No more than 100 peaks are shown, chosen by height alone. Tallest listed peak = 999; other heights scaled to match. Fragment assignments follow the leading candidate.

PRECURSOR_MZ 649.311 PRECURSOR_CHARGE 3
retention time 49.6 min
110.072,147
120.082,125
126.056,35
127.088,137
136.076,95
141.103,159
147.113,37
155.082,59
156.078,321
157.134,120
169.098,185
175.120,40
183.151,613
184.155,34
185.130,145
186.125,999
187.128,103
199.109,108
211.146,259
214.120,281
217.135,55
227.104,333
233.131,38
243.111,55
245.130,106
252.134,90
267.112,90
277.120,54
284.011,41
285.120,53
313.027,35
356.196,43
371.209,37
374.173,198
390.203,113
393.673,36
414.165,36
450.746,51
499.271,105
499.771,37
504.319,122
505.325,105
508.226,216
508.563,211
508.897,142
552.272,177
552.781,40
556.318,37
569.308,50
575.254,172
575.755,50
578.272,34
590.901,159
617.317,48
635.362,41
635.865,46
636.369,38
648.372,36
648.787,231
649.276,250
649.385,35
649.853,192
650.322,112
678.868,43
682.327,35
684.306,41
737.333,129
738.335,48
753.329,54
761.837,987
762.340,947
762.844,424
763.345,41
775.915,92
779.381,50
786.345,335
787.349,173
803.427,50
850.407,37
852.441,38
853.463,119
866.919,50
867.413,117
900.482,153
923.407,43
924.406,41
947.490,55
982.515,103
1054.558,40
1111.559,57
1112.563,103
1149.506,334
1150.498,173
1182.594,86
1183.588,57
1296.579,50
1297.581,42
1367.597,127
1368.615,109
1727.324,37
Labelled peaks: 156.078 -> y1+ +H; 285.120 -> y2+ +E; 414.165 -> y3+ +E; 786.345 -> y6+ +PFQ; 393.673 -> y6++; 923.407 -> y7+ +H; 1149.506 -> y9+ +PE; 575.254 -> y9++; 1296.579 -> y10+ +F; 761.837 -> y12++ +PE; 578.272 -> y14+++ +PL; 214.120 -> b2+ +NV; 267.112 -> y2-H2O+; 753.329 -> y12-NH3++; 186.125 -> a2+; 374.173 -> int. PEF; 737.333 -> int. PEFPEH; 110.072 -> immonium H; 120.082 -> immonium F; 187.128 -> a2+ isotope; 575.755 -> y9++ isotope; 738.335 -> int. PEFPEH isotope; 762.340 -> y12++ isotope; 762.844 -> y12++ 2nd isotope; 763.345 -> y12++ 3rd isotope; 787.349 -> y6+ isotope; 924.406 -> y7+ isotope; 1297.581 -> y10+ isotope
Likeliest peptide: NVPLPEFPEHPFQEEH (prob. 0.99)
Molecular formula: C90H124N22O27; Calculated mass: 1944.9006 Da; Share of listed intensity explained: 46%; Backbone bonds with an ion: 9 of 15; Organism: Homo sapiens; Neutral mass: 1944.911 Da

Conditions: The sample comes from Homo sapiens. The data were collected using HCD fragmentation.